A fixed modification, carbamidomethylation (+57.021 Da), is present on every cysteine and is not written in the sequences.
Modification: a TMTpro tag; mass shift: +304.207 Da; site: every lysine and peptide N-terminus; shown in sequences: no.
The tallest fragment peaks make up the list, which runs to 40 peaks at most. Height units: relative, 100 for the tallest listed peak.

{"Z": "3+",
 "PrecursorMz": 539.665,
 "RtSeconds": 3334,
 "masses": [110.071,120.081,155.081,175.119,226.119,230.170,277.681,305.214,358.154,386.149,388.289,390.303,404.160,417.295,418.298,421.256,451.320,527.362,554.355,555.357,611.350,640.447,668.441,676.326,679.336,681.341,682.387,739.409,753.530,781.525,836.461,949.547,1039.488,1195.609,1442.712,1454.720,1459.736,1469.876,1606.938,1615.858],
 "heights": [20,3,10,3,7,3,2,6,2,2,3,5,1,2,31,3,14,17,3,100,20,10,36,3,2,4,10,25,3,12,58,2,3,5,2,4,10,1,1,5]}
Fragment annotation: 451.320 -> y1 | 611.350 -> y2 | 682.387 -> y3 | 739.409 -> y4 | 836.461 -> y5 | 949.547 -> y6 | 418.298 -> b1 | 555.357 -> b2 | 668.441 -> b3 | 781.525 -> b4 | 390.303 -> a1 | 527.362 -> a2 | 640.447 -> a3 | 753.530 -> a4 | 155.081 -> PG internal | 226.119 -> PGA internal | 386.149 -> PGAC internal | 110.071 -> imm. H | 305.214 -> whole tag
Proposed peptide: LHLLPGACK
Match confidence: near certain
Not ruled out: none close
PTMs: only the fixed ones
Molecular formula: C61[13C]14H127N15[15N]4O17S
Theoretical neutral mass: 1615.9729 Da
Share of listed intensity explained: 86%
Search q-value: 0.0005
Protein: Double C2-like domain-containing protein alpha (Doc2a, P70611)
Protein positions: 134-142
Taxon: Rattus norvegicus

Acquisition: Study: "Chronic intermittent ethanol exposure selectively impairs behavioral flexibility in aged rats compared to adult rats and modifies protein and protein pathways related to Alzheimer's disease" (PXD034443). Organism(s): Rattus norvegicus. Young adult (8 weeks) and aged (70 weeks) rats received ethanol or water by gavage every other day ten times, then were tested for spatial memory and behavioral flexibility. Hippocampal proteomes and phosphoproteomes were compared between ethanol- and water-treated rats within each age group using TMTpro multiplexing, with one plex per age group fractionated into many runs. Sample conditions: material: hippocampus; time: young adult (8 weeks old at start); tmt mix: ethanol gavage and water gavage rats; fraction: 23. The proteins had been digested by trypsin. What were the spectra measured on? Q Exactive HF.